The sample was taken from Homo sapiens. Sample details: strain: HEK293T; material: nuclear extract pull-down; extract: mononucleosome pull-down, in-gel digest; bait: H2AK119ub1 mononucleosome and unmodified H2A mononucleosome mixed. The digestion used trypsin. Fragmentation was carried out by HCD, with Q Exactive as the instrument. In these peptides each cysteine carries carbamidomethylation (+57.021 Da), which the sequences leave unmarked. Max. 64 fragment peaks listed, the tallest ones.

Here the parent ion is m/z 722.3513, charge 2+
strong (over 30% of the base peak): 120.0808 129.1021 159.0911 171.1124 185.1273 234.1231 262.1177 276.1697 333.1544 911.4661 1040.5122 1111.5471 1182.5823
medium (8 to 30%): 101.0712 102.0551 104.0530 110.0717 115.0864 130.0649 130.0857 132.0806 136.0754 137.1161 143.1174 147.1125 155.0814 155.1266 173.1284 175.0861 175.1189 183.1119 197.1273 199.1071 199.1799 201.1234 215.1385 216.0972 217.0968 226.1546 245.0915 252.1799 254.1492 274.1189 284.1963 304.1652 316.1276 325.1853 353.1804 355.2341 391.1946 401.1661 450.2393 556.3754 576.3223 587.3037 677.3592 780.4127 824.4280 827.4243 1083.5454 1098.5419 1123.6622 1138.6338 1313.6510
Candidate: NFAAESFTFLMR[+10.0083]
ID confidence: 0.99
Theoretical neutral mass: 1442.6892 Da | Precursor error: -0.8 ppm | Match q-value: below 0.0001 | Protein's organism: Homo sapiens | Order not shown by the fragments: N1-F2, F9-M11
Ions assigned: 102.0551 Imm-E, 104.0530 Imm-M, 120.0808 Imm-F, 185.1273 y1+, 234.1231 a2+, 245.0915 b2-NH3+, 262.1177 b2+, 316.1276 b3-NH3+, 333.1544 b3+, 576.3223 y4+, 677.3592 y5+, 824.4280 y6+, 911.4661 y7+, 1040.5122 y8+, 1111.5471 y9+, 1182.5823 y10+